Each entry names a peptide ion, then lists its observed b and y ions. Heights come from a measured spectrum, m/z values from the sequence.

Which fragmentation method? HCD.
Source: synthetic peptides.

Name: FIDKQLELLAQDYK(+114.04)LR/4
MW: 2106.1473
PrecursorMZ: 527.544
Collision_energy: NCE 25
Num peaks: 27
175.1190 29 y1+
261.1598 38 b2+
288.2030 39 y2+
347.2057 15 y4++
404.7192 10 y5++
437.7371 22 b7++
468.7485 21 y6++
494.2791 29 b8++
504.2671 76 y7++
530.3409 59 y3+
550.8212 20 b9++
560.8091 35 y8++
577.9966 13 y13+++
586.3397 19 b10++
616.3389 100 y14+++
617.3511 69 y9++
632.3402 22 b5+
654.0336 27 y15+++
681.8724 22 y10++
693.4042 42 y4+
738.4145 12 y11++
745.4243 22 b6+
808.4312 86 y5+
874.4669 33 b7+
936.4897 25 y6+
987.5510 31 b8+
1007.5269 26 y7+

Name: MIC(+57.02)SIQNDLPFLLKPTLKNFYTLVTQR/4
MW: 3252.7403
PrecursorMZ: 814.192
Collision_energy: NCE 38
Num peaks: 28
175.1190 37 y1+
245.1318 100 b2+
303.1775 7 y2+
359.2163 19 y6++
404.2252 16 y3+
405.1625 17 b3+
492.1945 5 b4+
503.2936 21 y4+
605.2786 4 b5+
616.3777 19 y5+
635.3511 3 y10++
717.4254 44 y6+
733.3372 3 b6+
790.9434 13 y13++
837.4413 3 b14++
854.9908 11 y14++
880.4887 30 y7+
911.5329 5 y15++
950.5356 3 y24+++
1027.5571 21 y8+
1041.6091 3 y17++
1090.1355 12 y18++
1141.6000 30 y9+
1269.6949 15 y10+
1382.7791 5 y11+
1483.8268 5 y12+
1580.8795 59 y13+
1708.9745 11 y14+

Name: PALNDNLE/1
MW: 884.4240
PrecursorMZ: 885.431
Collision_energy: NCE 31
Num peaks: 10
148.0604 14 y1+
169.0972 74 b2+
261.1445 10 y2+
282.1812 49 b3+
375.1874 5 y3+
396.2242 60 b4+
511.2511 100 b5+
604.2573 6 y5+
625.2940 36 b6+
738.3781 33 b7+

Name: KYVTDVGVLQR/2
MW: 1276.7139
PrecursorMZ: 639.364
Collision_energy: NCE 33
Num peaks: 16
175.1190 16 y1+
292.1656 14 b2+
303.1775 4 y2+
391.2340 20 b3+
416.2616 8 y3+
492.2816 4 b4+
515.3300 3 y4+
572.3515 43 y5+
607.3086 11 b5+
671.4199 55 y6+
706.3770 6 b6+
786.4468 32 y7+
862.4669 5 b8+
887.4945 97 y8+
986.5629 100 y9+
1149.6262 50 y10+

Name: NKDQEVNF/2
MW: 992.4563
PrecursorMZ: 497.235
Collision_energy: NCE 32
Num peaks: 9
166.0863 100 y1+
243.1452 26 b2+
280.1292 44 y2+
308.1403 12 b5++
358.1721 21 b3+
486.2307 20 b4+
615.2733 55 b5+
714.3417 32 b6+
828.3846 11 b7+

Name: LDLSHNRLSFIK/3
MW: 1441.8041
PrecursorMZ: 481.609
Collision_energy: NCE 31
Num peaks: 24
147.1128 27 y1+
229.1183 26 b2+
260.1969 11 y2+
342.2024 2 b3+
407.2653 4 y3+
418.7223 3 b7++
439.2664 5 y7++
475.2643 2 b8++
494.2973 4 y4+
507.7958 26 y8++
518.7803 11 b9++
551.3118 56 y9++
592.3146 14 b10++
607.3813 2 y5+
607.8538 71 y10++
648.8566 2 b11++
665.3673 100 y11++
763.4825 2 y6+
836.4373 1 b7+
877.5254 7 y7+
1014.5844 3 y8+
1036.5535 1 b9+
1101.6163 3 y9+
1183.6218 8 b10+

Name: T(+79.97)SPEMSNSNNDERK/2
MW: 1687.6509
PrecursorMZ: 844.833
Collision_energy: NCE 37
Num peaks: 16
303.2139 18 y2+
432.2565 67 y3+
547.2834 5 y4+
597.7620 16 y10++
661.3264 7 y5+
662.2833 9 y11++
710.8097 65 y12++
754.3257 15 y13++
775.3693 19 y6+
862.4013 40 y7+
976.4443 41 y8+
1063.4763 100 y9+
1194.5167 79 y10+
1323.5593 83 y11+
1420.6122 26 y12+
1507.6442 11 y13+

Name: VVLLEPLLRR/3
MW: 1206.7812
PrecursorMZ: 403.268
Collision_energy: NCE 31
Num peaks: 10
175.1190 15 y1+
199.1441 12 b2+
327.7241 31 y5++
392.2454 9 y6++
448.7874 23 y7++
505.3295 100 y8++
554.8637 23 y9++
654.4410 10 y5+
783.4835 3 y6+
896.5676 2 y7+

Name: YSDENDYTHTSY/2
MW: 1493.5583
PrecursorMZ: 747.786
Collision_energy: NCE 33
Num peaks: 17
182.0812 52 y1+
251.1026 87 b2+
269.1132 25 y2+
366.1296 49 b3+
370.1609 7 y3+
495.1722 14 b4+
507.2198 100 y4+
608.2675 55 y5+
724.2421 12 b6+
771.3308 47 y6+
886.3577 25 y7+
1000.4007 38 y8+
1129.4432 19 y9+
1226.4596 15 b10+
1244.4702 30 y10+
1313.4917 16 b11+
1331.5022 27 y11+